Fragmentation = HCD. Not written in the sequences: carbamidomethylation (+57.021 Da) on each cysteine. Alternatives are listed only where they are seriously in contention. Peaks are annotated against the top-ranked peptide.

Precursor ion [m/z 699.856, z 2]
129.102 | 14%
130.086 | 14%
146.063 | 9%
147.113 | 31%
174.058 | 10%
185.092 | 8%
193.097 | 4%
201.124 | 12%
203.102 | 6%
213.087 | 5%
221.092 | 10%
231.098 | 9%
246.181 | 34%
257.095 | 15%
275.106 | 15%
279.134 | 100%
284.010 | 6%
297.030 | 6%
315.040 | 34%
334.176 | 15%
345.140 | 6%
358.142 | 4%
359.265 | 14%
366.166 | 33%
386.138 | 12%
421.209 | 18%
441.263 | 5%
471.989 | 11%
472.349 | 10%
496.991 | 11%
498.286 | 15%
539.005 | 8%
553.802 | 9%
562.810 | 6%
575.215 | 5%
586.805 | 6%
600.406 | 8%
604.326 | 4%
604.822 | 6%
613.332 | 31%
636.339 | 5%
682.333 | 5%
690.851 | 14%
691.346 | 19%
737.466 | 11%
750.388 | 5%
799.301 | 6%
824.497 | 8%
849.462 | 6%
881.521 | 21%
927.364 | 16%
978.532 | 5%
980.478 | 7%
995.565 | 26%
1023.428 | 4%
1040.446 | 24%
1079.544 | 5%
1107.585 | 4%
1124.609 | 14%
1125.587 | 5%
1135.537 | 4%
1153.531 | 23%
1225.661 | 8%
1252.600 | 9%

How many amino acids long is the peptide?
It contains 12 residues.

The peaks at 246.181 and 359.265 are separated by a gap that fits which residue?
Delta = 113.084; match: leucine or isoleucine (L/I) (residue mass 113.084).

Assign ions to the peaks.
ion	m/z
y1-H2O	129.102
y1-NH3	130.086
a1	146.063
y1	147.113
b1	174.058
int(TE-CO)	203.102
int(TE-H2O)	213.087
int(TE)	231.098
y2	246.181
b2-H2O	257.095
b2	275.106
int(TEN)	345.140
y3	359.265
b3-H2O	386.138
y8²⁺	441.263
y4	472.349
y9²⁺	498.286
y10-H2O²⁺	553.802
y10²⁺	562.810
b5	575.215
y5	600.406
y11-H2O²⁺	604.326
y11-NH3²⁺	604.822
y11²⁺	613.332
p-H2O²⁺	690.851
p-NH3²⁺	691.346
y6	737.466
b7	799.301
y7	824.497
y8	881.521
b8	927.364
y9-NH3	978.532
y9	995.565
b9-NH3	1023.428
b9	1040.446
y10-NH3	1107.585
y10	1124.609
b10	1153.531
y11	1225.661
b11	1252.600

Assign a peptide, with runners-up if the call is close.
1. (ac)-MTENGSHQLIVK, probability 0.99

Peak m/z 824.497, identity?
Peak at m/z 824.497, assigned y7: the last 7 residues (SHQLIVK), charge 1+.

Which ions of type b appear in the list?
b1, b2, b5, b7, b8, b9, b10 and b11.

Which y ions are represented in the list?
y1, y2, y3, y4, y5, y6, y7, y8, y9, y10 and y11.